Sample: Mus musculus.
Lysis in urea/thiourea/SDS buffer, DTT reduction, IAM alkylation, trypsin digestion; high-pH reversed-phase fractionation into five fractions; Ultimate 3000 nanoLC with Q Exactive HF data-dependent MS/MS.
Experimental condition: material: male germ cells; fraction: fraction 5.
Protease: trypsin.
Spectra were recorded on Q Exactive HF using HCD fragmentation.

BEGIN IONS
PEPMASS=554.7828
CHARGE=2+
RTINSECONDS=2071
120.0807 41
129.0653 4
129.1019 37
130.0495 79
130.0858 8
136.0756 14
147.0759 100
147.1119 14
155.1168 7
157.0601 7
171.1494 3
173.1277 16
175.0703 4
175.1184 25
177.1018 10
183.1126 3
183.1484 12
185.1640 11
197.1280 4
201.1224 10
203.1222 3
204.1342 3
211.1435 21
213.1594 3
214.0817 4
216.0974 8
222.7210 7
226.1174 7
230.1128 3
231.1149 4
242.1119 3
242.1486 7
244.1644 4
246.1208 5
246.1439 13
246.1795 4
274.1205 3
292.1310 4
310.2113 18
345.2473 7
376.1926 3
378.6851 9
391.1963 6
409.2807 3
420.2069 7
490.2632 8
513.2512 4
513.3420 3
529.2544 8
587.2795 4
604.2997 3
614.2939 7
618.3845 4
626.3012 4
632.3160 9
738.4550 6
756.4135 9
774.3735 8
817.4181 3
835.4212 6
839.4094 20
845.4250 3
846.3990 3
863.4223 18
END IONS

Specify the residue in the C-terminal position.
The residue is glutamine (Q).

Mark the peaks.
m/z 120.0807: F immonium
m/z 129.0653: y1-18
m/z 130.0495: y1-17
m/z 147.0759: y1
m/z 216.0974: int NT
m/z 246.1439: y2
m/z 391.1963: b3
m/z 490.2632: b4
m/z 587.2795: b5-17
m/z 774.3735: b7-18
m/z 846.3990: b8-17
m/z 863.4223: b8

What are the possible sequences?
* KFDVNTSAVQ, probability 0.99

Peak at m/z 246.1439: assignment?
That's y2 at m/z 246.1439, in other words the last 2 residues (VQ), charge 1+.

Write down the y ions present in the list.
y1 and y2.

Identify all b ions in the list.
b3, b4 and b8.

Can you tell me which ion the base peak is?
That's y1 at m/z 147.0759, in other words the last residue (Q), charge 1+.